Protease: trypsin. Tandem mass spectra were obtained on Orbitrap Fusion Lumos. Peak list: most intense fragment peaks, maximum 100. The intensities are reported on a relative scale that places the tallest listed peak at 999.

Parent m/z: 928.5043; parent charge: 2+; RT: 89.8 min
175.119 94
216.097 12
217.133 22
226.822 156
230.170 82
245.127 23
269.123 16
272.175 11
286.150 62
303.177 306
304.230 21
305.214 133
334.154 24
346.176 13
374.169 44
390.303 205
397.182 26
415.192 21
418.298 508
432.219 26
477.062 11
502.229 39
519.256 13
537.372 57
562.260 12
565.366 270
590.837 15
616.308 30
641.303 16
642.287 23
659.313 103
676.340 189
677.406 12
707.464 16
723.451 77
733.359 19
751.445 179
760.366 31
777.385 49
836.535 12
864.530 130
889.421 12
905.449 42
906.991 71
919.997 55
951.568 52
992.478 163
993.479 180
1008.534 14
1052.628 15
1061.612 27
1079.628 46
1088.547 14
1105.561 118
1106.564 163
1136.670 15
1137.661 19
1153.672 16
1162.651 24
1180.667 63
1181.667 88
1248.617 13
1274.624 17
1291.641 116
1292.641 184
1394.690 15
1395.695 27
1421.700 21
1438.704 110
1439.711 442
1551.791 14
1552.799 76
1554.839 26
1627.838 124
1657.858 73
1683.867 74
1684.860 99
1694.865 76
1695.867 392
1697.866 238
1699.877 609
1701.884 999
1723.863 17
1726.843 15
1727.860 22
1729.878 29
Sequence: (tmtpro)-LFWLSQTPFEQR, near certain, 99%
PTMs: a TMTpro tag on the N-terminus
Chemical formula: C82[13C]7H131N19[15N]2O22
Calculated mass: 1854.9953 Da
Precursor mass error: -0.7 ppm
Explained intensity: 49%
Bond coverage: 10 of 11
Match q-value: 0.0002
Measured neutral mass: 1854.994 Da
Stretches of unproven order: P8-F9
Fragment assignments: y1+ = 175.119; y2-NH3+ = 286.150; y2+ = 303.177; cleaved tag = 305.214; TPF internal = 346.176; PFE internal = 374.169; a1+ = 390.303; y3-NH3+ = 415.192; b1+ = 418.298; y3+ = 432.219; PFEQ internal = 502.229; a2+ = 537.372; y4-NH3+ = 562.260; b2+ = 565.366; y5-NH3+ = 659.313; y5+ = 676.340; a3+ = 723.451; b3+ = 751.445; y6-NH3+ = 760.366; y6+ = 777.385; a4+ = 836.535; b4+ = 864.530; y7+ = 905.449; precursor-NH3++ = 919.997; b5+ = 951.568; y8+ = 992.478; y8+ iso1 = 993.479; b6-H2O+ = 1061.612; b6+ = 1079.628; y9+ = 1105.561; y9+ iso1 = 1106.564; b7-H2O+ = 1162.651; b7+ = 1180.667; b7+ iso1 = 1181.667; y10-NH3+ = 1274.624; y10+ = 1291.641; y10+ iso1 = 1292.641; y11+ = 1438.704